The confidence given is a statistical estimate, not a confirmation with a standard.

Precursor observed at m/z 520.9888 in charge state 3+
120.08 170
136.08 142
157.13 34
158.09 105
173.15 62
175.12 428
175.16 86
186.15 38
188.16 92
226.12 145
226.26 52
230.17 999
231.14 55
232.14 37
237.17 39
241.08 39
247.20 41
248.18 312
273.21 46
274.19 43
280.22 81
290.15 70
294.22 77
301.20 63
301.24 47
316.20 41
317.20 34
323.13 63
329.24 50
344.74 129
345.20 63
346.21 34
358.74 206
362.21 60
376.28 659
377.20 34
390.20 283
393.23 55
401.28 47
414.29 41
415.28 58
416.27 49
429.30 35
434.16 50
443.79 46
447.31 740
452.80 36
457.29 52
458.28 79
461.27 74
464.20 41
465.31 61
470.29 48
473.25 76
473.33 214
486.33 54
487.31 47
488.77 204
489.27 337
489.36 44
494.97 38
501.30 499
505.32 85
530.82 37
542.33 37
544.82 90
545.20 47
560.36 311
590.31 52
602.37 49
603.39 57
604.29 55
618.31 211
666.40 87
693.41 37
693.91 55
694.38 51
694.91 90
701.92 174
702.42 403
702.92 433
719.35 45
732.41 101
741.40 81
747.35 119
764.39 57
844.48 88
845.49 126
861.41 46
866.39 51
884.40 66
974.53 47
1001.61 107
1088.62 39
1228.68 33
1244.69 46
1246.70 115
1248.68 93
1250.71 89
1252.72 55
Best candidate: [TMT6plex]-K[TMT6plex]ELGDSPK[TMT6plex]
ID confidence: 99%
Formula: C61[13C]12H124N13[15N]3O20
Calculated monoisotopic mass: 1559.9491 Da
Mass error: -2.9 ppm
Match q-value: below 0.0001
Protein: Interferon-induced 35 kDa protein (IFI35, P80217)
Position in protein: 31-38
Taxon: Homo sapiens
Stretches of unproven order: none
Peak identities: 230.17 -> cleaved tag; 237.17 -> y2++; 294.22 -> b1++; 358.74 -> b2++; 376.28 -> y1; 415.28 -> b3++; 443.79 -> b4++; 473.33 -> y2; 501.30 -> b5++; 544.82 -> b6++; 560.36 -> y3; 732.41 -> y5; 845.49 -> y6; 974.53 -> y7; 1001.61 -> b5; 1088.62 -> b6

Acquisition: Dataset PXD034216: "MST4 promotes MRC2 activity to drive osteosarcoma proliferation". This sample is of Homo sapiens origin. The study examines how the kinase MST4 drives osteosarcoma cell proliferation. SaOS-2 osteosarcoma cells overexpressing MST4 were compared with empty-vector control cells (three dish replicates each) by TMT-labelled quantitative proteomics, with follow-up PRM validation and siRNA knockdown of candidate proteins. The sample: strain: SaOS-2; material: osteosarcoma cells; tmt mix: MST4 overexpression and empty vector control, three replicates each. Digestion was done with trypsin. MS instrument: Orbitrap Fusion | fragmentation: HCD.